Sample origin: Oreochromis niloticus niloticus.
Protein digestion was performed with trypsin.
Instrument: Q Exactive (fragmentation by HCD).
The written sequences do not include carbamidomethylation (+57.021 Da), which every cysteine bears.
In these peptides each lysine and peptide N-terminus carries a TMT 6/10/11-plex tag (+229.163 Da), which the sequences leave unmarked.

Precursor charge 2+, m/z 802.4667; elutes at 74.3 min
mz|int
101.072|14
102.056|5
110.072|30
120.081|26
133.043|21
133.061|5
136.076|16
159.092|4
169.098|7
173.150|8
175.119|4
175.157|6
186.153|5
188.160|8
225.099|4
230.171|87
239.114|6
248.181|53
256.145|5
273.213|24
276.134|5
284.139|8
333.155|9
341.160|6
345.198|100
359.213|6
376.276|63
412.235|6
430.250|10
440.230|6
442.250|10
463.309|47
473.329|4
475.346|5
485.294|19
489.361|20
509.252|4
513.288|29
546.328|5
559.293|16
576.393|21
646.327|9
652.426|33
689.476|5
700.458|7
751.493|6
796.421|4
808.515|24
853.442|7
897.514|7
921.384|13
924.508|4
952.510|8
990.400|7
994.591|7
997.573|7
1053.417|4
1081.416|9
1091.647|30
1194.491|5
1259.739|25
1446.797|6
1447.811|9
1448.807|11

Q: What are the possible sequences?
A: DPAPWGVYLK - 0.99

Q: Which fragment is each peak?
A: 136.076 imm(Y), 159.092 imm(W), 169.098 internal PA, 230.171 whole tag, 256.145 internal PW-CO, 284.139 internal PW, 341.160 internal PWG, 345.198 b1, 376.276 y1, 440.230 internal PWGV, 442.250 b2, 485.294 a3, 489.361 y2, 509.252 internal PAPWG, 513.288 b3, 546.328 y7²⁺, 652.426 y3, 751.493 y4, 796.421 b5, 808.515 y5, 853.442 b6, 952.510 b7, 994.591 y6, 1091.647 y7, 1259.739 y9

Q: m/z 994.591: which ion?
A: m/z 994.591 is identified as y6, representing the last 6 residues (WGVYLK), charge 1+.

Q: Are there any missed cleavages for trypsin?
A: Zero.

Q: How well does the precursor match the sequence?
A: A theoretical m/z of 802.4661 puts the error at +0.8 ppm.

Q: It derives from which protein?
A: Ig-like domain-containing protein (A0A669B392), residues 44 to 53.